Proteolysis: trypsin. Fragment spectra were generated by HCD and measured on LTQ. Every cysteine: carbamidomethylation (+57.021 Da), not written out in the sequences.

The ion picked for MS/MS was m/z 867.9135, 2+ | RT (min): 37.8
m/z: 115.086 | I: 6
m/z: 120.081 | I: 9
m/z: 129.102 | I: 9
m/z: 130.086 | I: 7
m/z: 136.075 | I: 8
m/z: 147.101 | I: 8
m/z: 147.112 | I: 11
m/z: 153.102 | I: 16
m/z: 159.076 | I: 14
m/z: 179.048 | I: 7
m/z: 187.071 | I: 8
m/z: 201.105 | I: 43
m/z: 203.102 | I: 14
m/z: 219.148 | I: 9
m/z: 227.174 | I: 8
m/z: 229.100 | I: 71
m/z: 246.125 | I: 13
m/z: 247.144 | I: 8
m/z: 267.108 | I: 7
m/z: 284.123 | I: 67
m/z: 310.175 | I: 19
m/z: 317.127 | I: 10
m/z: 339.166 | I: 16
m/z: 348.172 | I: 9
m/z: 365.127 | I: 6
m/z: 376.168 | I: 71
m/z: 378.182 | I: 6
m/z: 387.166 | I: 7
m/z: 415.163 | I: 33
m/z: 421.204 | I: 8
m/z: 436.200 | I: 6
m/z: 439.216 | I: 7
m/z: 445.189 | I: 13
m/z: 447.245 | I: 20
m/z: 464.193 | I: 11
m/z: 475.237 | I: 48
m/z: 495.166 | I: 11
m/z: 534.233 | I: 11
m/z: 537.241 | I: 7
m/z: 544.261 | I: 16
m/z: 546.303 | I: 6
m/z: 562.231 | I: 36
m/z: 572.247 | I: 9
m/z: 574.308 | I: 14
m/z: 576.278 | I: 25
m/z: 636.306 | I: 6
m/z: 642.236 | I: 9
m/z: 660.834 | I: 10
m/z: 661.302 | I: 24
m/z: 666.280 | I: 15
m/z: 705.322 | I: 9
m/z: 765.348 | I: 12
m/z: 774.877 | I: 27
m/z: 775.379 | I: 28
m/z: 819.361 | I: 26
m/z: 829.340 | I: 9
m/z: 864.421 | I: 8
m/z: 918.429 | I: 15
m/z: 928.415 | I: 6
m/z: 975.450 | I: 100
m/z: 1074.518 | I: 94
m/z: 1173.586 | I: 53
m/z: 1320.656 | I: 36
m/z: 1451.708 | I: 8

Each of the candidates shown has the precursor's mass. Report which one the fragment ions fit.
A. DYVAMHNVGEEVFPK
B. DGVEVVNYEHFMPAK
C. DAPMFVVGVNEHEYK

Answer: C (DAPMFVVGVNEHEYK). Matched b and y ions: 1 for A, 1 for B and 19 for C.

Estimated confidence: confident, 99%
Interpreted peaks:
  147.112 y(1)
  310.175 y(2)
  439.216 y(3)
  576.278 y(4)
  705.322 y(5)
  819.361 y(6)
  918.429 y(7)
  975.450 y(8)
  1074.518 y(9)
  1173.586 y(10)
  1320.656 y(11)
  660.834 y(11)²⁺
  1451.708 y(12)
  774.877 y(13)²⁺
  187.071 b(2)
  284.123 b(3)
  415.163 b(4)
  562.231 b(5)
  661.302 b(6)
  129.102 y(1)-H2O
  130.086 y(1)-NH3
  421.204 y(3)-H2O
  159.076 a(2)
  387.166 a(4)
  534.233 a(5)
  201.105 int PM-CO
  219.148 int FV-CO
  229.100 int PM
  247.144 int FV
  267.108 int EH
  376.168 int PMF
  378.182 int MFV
  475.237 int PMFV
  574.308 int PMFVV
  120.081 F immonium
  136.075 Y immonium
  775.379 y(13)²⁺ iso1